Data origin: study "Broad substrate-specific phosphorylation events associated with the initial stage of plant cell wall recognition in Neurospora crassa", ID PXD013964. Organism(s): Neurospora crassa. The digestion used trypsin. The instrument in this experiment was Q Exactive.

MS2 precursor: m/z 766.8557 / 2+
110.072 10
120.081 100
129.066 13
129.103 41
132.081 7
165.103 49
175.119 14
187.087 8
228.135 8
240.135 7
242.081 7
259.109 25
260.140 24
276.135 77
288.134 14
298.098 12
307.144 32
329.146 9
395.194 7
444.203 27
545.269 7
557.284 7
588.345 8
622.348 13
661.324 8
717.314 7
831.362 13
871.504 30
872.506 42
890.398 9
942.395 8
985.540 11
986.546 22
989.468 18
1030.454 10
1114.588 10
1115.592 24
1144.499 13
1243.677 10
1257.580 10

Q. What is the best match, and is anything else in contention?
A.
1. FQINAQNC[Carbamidomethyl]IHC[Carbamidomethyl]K: near certain

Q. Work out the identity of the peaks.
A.
* 110.07 = H immonium
* 120.08 = F immonium
* 129.10 = y1-18
* 228.14 = int(IN)
* 259.11 = b2-17
* 276.14 = b2
* 298.10 = int(HC[Carbamidomethyl])
* 307.14 = y2
* 444.20 = y3
* 557.28 = y4
* 717.31 = y5
* 831.36 = y6
* 942.40 = y7-17
* 1030.45 = y8
* 1144.50 = y9
* 1257.58 = y10

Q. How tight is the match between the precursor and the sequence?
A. The error is -3.6 ppm, given a calculated m/z of 766.8585.

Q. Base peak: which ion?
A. For m/z 120.081, the assignment is F immonium: the immonium ion of phenylalanine.

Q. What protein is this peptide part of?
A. Electron transfer flavoprotein-ubiquinone oxidoreductase (NCU04768, Q7S640), residues 607 to 618.